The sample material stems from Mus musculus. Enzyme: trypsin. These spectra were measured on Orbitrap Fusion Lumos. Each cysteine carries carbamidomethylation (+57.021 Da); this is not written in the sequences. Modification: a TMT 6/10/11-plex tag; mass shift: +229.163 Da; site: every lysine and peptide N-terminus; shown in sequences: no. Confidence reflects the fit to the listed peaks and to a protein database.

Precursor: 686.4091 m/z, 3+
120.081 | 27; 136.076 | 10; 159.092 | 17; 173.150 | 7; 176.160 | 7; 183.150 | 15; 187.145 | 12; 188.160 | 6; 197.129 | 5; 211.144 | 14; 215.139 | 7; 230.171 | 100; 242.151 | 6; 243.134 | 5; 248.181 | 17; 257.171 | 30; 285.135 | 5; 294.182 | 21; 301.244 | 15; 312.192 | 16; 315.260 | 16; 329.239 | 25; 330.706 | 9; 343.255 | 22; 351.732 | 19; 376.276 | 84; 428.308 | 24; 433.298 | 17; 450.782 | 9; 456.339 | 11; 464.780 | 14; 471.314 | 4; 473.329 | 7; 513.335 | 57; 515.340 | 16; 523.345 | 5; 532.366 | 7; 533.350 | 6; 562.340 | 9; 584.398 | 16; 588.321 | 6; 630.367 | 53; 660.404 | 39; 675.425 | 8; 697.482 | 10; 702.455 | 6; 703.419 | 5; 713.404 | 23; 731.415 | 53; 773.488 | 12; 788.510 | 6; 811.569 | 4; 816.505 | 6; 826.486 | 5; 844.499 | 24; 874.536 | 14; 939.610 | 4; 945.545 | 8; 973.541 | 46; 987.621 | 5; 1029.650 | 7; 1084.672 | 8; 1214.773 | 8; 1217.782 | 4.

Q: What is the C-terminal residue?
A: Lysine (K).

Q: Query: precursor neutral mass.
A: Multiplying (m/z − 1.00728) by 3 gives a neutral mass of 2056.205 Da.

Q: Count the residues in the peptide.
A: Residue count: 14.

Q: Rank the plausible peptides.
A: VVSN[Deamidated]TIEPLTLFHK, probability 99%

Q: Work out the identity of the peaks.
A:
120.081	imm F
183.150	int PL-CO
187.145	int TI-CO
197.129	int TI-H2O
211.144	int PL
215.139	int TI
230.171	intact tag
243.134	int IE
257.171	y2++
285.135	int FH
294.182	int PLT-H2O
301.244	a1
312.192	int PLT
329.239	b1
330.706	y3++
376.276	y1
428.308	b2
513.335	y2
515.340	b3
630.367	b4
660.404	y3
703.419	a5
713.404	b5-H2O
731.415	b5
773.488	y4
816.505	a6
826.486	b6-H2O
844.499	b6
874.536	y5
945.545	a7
973.541	b7
987.621	y6
1084.672	y7

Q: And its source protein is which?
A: Microtubule-associated protein 1A (Map1a, Q9QYR6), residues 179 to 192.

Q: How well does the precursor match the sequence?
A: Taking 686.4064 as the calculated m/z, the error equals +3.9 ppm.